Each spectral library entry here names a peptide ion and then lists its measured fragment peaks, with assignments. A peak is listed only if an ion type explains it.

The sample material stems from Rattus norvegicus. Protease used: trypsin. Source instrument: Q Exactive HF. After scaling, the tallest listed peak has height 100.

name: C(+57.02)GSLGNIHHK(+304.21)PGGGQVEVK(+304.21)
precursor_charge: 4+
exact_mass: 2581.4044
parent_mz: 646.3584
peak_mz: [110.071, 183.113, 190.065, 201.124, 218.059, 229.118, 275.697, 287.081, 305.092, 305.215, 397.183, 400.165, 422.215, 451.320, 496.251, 550.389, 570.368, 661.421, 679.431, 685.298, 695.868, 778.500, 808.133, 839.379, 976.443, 1008.508, 1156.667, 1174.676, 1391.717, 1408.745, 1606.980, 1658.838, 1676.863, 1744.040, 1776.928, 1804.920, 1875.999, 1881.097, 1903.991, 2033.033, 2165.248, 2347.342]
rel: [26, 10, 12, 9, 27, 6, 4, 16, 43, 20, 14, 4, 4, 100, 5, 71, 11, 15, 54, 4, 4, 15, 5, 8, 9, 3, 3, 41, 21, 36, 14, 7, 15, 12, 19, 44, 5, 10, 10, 6, 16, 5]
annotation: ["H immonium", "internal-SL-H2O", "a(2)", "internal-SL", "b(2)", "internal-VE", "y(2)²⁺", "b(3)-H2O", "b(3)", "tag ion", "internal-PGGGQ", "b(4)-H2O", "internal-GNIH", "y(1)", "internal-PGGGQV", "y(2)", "internal-HK(+304.21)", "y(3)-H2O", "y(3)", "b(7)-NH3", "b(10)-H2O²⁺", "y(4)", "y(18)³⁺", "b(8)", "b(9)", "b(17)-NH3²⁺", "y(9)-H2O", "y(9)", "b(10)-NH3", "b(10)", "y(10)", "b(14)-H2O", "b(14)", "y(11)", "a(15)", "b(15)", "a(16)", "y(12)", "b(16)", "b(17)", "y(15)", "y(17)-H2O"]
Confidence in the match: near certain

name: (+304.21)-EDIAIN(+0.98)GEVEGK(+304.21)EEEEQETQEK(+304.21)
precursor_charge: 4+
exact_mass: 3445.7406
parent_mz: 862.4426
peak_mz: [173.055, 187.071, 212.103, 229.118, 230.113, 240.098, 241.082, 258.108, 259.092, 286.140, 300.155, 302.098, 305.214, 341.145, 359.156, 415.182, 434.257, 451.320, 490.331, 549.284, 562.352, 580.362, 619.373, 634.373, 662.368, 690.410, 691.394, 705.410, 708.421, 718.443, 733.405, 748.416, 792.443, 809.469, 846.489, 920.501, 921.490, 938.511, 961.516, 1018.536, 1048.558, 1049.545, 1066.571, 1119.587, 1129.568, 1147.580, 1195.612, 1234.611, 1246.651, 1375.693, 1837.019, 1847.003, 1865.014, 1966.064, 1994.057, 2015.040, 2054.045, 2072.063, 2095.106, 2123.099, 2183.090, 2201.107, 2224.147, 2252.142, 2282.153, 2300.174, 2353.191, 2363.175, 2381.185, 2486.240, 2509.243, 2601.264, 2638.285]
rel: [2, 5, 2, 8, 6, 5, 7, 7, 4, 5, 5, 8, 6, 3, 3, 5, 4, 44, 3, 23, 8, 47, 8, 3, 39, 7, 13, 3, 23, 2, 100, 9, 3, 30, 40, 3, 2, 10, 32, 15, 2, 2, 4, 3, 3, 27, 2, 4, 7, 4, 3, 2, 19, 2, 13, 3, 6, 14, 3, 14, 9, 14, 2, 15, 2, 6, 3, 2, 15, 4, 6, 3, 9]
annotation: ["internal-N(+0.98)G", "internal-GE", "internal-TQ-H2O", "internal-DI", "internal-TQ", "internal-EQ-H2O", "internal-EE-H2O", "internal-EQ", "internal-EE", "internal-IN(+0.98)G", "internal-DIA", "internal-N(+0.98)GE", "tag ion", "internal-QET-H2O", "internal-QET", "internal-IN(+0.98)GE", "b(1)", "y(1)", "internal-GK(+304.21)", "b(2)", "y(2)-H2O", "y(2)", "internal-EGK(+304.21)", "a(3)", "b(3)", "y(3)-H2O", "y(3)-NH3", "a(4)", "y(3)", "internal-VEGK(+304.21)", "b(4)", "internal-EGK(+304.21)E", "y(4)-NH3", "y(4)", "b(5)", "y(5)-H2O", "y(5)-NH3", "y(5)", "b(6)", "b(7)", "y(6)-H2O", "y(6)-NH3", "y(6)", "a(8)", "b(8)-H2O", "b(8)", "y(7)", "y(16)-H2O²⁺", "b(9)", "b(10)", "a(12)", "b(12)-H2O", "b(12)", "a(13)", "b(13)", "y(11)", "y(12)-H2O", "y(12)", "a(14)", "b(14)", "y(13)-H2O", "y(13)", "a(15)", "b(15)", "y(14)-H2O", "y(14)", "a(16)", "b(16)-H2O", "b(16)", "y(16)", "b(17)", "y(17)", "b(18)"]
Confidence in the match: near certain